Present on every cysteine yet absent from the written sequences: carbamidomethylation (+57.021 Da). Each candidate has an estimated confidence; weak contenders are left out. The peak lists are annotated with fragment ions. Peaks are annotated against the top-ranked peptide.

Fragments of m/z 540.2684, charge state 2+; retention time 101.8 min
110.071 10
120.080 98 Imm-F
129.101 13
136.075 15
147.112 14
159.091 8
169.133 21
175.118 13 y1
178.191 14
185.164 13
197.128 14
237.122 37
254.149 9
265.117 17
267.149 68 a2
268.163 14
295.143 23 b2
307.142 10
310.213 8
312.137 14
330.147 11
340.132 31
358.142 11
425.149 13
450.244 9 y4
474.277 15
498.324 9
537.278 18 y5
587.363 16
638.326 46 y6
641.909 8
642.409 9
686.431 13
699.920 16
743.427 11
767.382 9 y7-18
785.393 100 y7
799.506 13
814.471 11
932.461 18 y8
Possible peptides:
1. FFFTSFGAR | 99%
Formula: C54H70N12O12; Theoretical neutral mass: 1078.5236 Da; Precursor mass error: -1.3 ppm; Explained intensity: 49%; Cleavages seen: 6 of 8; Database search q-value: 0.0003; Taxon: Homo sapiens; Precursor neutral mass: 1078.522 Da

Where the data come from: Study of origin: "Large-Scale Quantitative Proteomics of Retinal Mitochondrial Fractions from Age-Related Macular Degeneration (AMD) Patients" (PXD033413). Sample origin: Homo sapiens. Experimental condition: material: retinal pigment epithelium, organelle-enriched fraction; clinical group: early AMD (Minnesota Grading System stage 2). Enzymatic digestion was performed using trypsin. Source instrument: Orbitrap Fusion Lumos.